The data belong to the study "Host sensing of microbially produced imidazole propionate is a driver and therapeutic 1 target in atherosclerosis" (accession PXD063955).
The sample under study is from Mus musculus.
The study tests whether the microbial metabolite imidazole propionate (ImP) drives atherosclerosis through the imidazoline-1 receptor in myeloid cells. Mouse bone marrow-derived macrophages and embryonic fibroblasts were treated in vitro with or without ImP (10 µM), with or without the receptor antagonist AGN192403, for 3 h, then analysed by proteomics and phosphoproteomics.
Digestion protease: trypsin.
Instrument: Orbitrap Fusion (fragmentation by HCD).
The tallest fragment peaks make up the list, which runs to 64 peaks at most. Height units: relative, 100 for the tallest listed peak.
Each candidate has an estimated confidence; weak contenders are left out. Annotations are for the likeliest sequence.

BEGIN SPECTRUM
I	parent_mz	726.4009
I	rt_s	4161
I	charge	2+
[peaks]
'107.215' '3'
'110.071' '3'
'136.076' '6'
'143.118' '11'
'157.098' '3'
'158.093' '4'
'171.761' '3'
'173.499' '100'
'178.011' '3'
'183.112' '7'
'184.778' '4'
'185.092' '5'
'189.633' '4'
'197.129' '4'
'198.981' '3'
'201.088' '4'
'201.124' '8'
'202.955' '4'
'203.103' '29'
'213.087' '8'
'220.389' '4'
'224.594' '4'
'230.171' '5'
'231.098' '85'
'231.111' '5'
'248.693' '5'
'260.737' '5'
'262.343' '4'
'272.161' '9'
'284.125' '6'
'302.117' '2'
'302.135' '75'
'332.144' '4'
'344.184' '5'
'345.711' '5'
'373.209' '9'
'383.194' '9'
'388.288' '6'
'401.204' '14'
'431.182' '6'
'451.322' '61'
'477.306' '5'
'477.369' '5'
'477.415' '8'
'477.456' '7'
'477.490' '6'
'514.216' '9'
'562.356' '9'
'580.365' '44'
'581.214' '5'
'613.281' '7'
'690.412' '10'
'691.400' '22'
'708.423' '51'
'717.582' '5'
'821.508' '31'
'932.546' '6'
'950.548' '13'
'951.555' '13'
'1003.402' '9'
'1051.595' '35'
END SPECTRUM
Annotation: 183.112 VT-H2O internal, 201.088 EA internal, 201.124 VT internal, 203.103 a2+, 213.087 b2-H2O+, 231.098 b2+, 272.161 AVT internal, 284.125 b3-H2O+, 302.135 b3+, 344.184 TEI internal, 373.209 a4+, 383.194 b4-H2O+, 401.204 b4+, 451.322 y1+, 562.356 y2-H2O+, 580.365 y2+, 613.281 b6-H2O+, 690.412 y3-H2O+, 691.400 y3-NH3+, 708.423 y3+, 821.508 y4+, 932.546 y5-H2O+, 950.548 y5+, 951.555 y5+ isotope, 1051.595 y6+
Assignment: TEAVTEIQEK[+304.2071], probability 99%
PTMs: a TMTpro tag on K10
Elemental formula: C56[13C]7H107N13[15N]2O23
Calculated mass: 1450.7840 Da
Error: +2.2 ppm
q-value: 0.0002
From protein: Nucleolar RNA helicase 2 (Ddx21, Q9JIK5)
Location: 759-768
Protein's organism: Mus musculus
Measured neutral mass: 1450.787 Da
Residues whose order the peaks leave open: T1-E2